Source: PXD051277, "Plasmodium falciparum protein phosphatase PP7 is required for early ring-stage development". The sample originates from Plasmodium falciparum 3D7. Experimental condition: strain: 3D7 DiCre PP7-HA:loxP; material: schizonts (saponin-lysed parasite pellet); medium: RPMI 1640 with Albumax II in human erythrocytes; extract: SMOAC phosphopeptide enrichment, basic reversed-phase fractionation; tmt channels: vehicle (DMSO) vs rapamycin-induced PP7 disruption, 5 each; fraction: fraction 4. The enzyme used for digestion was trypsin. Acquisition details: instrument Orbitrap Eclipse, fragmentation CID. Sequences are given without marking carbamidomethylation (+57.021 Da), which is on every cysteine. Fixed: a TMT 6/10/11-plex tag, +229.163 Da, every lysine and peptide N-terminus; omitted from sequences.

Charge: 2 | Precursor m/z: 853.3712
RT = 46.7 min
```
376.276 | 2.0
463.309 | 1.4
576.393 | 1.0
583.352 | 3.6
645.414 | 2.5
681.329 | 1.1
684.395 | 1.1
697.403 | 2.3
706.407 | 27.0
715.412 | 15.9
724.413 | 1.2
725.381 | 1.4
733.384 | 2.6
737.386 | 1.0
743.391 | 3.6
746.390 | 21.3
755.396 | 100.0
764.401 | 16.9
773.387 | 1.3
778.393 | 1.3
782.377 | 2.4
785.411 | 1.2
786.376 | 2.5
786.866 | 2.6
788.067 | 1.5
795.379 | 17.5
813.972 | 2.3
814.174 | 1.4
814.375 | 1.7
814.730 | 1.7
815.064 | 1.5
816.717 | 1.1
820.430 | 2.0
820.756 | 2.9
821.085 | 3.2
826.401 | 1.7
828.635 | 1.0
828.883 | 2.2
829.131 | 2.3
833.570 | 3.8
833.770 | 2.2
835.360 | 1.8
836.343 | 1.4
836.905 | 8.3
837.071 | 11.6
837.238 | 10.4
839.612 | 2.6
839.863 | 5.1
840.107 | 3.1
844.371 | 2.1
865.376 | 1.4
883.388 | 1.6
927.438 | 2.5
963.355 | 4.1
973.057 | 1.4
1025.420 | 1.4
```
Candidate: RNT(+79.97)S(+79.97)DS(+79.97)LSK (75%); alternatively none of these (25%)
Precursor neutral mass: 1704.728 Da
Labelled peaks:
ion	m/z
b5	963.355
y4	743.391
b3-H3PO4	583.352
y4-H3PO4	645.414
y6-H3PO4	927.438
precursor-H2O^2	844.371
y1	376.276
b5-H3PO4	865.376
y6	1025.420
y4-H2O	725.381
y2	463.309
b3	681.329
y3	576.393